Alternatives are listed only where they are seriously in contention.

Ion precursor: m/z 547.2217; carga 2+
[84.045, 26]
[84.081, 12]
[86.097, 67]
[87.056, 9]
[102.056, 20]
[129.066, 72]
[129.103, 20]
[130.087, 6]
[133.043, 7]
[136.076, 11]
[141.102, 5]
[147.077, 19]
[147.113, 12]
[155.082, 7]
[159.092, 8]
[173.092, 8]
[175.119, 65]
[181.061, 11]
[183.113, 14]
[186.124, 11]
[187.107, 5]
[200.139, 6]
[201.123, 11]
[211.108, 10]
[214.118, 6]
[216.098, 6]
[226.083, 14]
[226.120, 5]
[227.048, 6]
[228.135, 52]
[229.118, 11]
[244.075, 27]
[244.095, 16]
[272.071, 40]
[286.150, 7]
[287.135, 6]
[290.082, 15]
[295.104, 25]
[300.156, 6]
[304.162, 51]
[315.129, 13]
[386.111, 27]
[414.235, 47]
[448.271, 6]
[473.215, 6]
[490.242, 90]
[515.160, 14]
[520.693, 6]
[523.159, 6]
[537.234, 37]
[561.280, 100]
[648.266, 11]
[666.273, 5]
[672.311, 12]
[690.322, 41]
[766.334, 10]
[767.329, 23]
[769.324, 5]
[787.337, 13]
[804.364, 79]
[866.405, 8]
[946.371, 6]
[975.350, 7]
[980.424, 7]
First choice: EC(cam)NEAWER (secure)
Chemical formula: C44H64N14O17S; Intensity explained: 52%; Bond coverage: 6 of 7; Source protein: Inorganic pyrophosphatase (SMACR_00229, A0A8S9A903); Protein positions: 313-320; Organism: Sordaria macrospora; Stretches of unproven order: E1-C2
Matched peaks:
561.280: y4
490.242: y3
804.364: y6
175.119: y1
304.162: y2
690.322: y5
272.071: b2-H2O
386.111: b3-H2O
84.045: imm(E-H2O)
102.056: a1
244.095: int(NE)
290.082: b2
515.160: b4-H2O
226.083: int(NE-H2O)
787.337: y6-NH3
315.129: int(NEA)
672.311: y5-H2O
87.056: imm(N)
159.092: imm(W)
286.150: y2-H2O
133.043: imm(C(cam))
216.098: int(NE-CO)
473.215: y3-NH3
287.135: y2-NH3

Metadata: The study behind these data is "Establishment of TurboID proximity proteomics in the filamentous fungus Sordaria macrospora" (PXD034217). Species of origin: Sordaria macrospora. Sample details: material: mycelium; medium: Sordaria Westergaard's medium with 50 nM biotin and 40 mg/L arginine; time: 4 days growth; treatment: biotin boost 10 µM, 30 min; extract: biotin affinity purification (Strep-Tactin). Digestion of the proteins employed trypsin. Recorded on Q Exactive HF. Fragments with a clear isotope pattern were recalculated as singly charged ions.